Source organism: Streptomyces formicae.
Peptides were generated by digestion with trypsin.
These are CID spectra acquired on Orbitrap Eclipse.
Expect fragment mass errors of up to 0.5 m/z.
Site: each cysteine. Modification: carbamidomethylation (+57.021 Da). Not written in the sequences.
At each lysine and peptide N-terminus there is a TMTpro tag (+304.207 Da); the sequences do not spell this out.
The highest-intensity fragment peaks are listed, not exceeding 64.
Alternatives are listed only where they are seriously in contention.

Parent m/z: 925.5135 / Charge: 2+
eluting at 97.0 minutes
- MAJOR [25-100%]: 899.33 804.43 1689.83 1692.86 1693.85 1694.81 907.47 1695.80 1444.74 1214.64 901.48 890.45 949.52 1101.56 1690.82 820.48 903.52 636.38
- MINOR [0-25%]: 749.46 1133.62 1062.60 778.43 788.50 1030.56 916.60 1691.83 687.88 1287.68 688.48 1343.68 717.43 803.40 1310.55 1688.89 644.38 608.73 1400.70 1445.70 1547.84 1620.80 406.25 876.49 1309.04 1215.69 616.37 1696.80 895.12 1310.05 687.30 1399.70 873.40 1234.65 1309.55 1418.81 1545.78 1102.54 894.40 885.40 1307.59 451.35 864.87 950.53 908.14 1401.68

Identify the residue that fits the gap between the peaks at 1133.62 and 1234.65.
The residue mass of threonine (T) is 101.05, which matches the gap of 101.03.

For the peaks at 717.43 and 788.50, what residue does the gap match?
The match is alanine (A): gap 71.07, residue mass 71.04.

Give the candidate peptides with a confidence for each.
TTELAELATALEAGR, 99%

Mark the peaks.
y_6+ 616.37, y_7+ 717.43, y_8+ 788.50, y_9+ 901.48, y_9++ 451.35, y_10+ 1030.56, y_11+ 1101.56, y_12+ 1214.64, y_13+ 1343.68, y_14+ 1444.74, b_1+ 406.25, b_3+ 636.38, b_4+ 749.46, b_5+ 820.48, b_6+ 949.52, b_7+ 1062.60, b_8+ 1133.62, b_9+ 1234.65, b_11+ 1418.81, b_12+ 1547.84, b_10-H2O+ 1287.68, b_11-H2O+ 1400.70, precursor-H2O++ 916.60, b_6+ isotope 950.53, y_11+ isotope 1102.54, y_12+ isotope 1215.69, b_11-H2O+ isotope 1401.68, y_14+ isotope 1445.70

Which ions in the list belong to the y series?
y6, y7, y8, y9, y10, y11, y12, y13 and y14.